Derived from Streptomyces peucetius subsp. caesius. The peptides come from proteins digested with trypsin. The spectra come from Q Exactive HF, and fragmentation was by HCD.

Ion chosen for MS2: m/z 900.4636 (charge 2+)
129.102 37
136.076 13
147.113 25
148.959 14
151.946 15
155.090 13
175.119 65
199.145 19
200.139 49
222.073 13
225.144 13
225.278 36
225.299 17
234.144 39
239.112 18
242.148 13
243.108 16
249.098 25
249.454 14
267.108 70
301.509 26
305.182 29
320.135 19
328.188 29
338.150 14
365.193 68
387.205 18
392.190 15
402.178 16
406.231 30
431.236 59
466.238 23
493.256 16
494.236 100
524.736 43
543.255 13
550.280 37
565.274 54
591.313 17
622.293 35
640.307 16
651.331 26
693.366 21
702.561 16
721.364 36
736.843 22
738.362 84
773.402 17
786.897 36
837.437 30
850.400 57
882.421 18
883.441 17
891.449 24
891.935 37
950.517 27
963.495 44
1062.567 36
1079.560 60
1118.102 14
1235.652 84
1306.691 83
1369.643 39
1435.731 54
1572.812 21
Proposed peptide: [Carbamidomethyl]-GLHEAGVELVSTGSTASK
Probability: 75%
Could also be: none close
Measured neutral mass: 1798.913 Da
Ion assignments: 147.113: y1, 234.144: y2, 305.182: y3, 406.231: y4, 493.256: y5, 550.280: y6, 651.331: y7, 738.362: y8, 837.437: y9, 950.517: y10, 1079.560: y11, 1235.652: y13, 1306.691: y14, 1435.731: y15, 1572.812: y16, 786.897: y16++, 365.193: b3, 494.236: b4, 565.274: b5, 622.293: b6, 721.364: b7, 850.400: b8, 963.495: b9, 1062.567: b10, 129.102: y1-H2O, 200.139: a2, 466.238: a4, 693.366: a7, 891.449: precursor-H2O++, 891.935: precursor-NH3++, 239.112: int HE-CO, 249.098: int HE-H2O, 267.108: int HE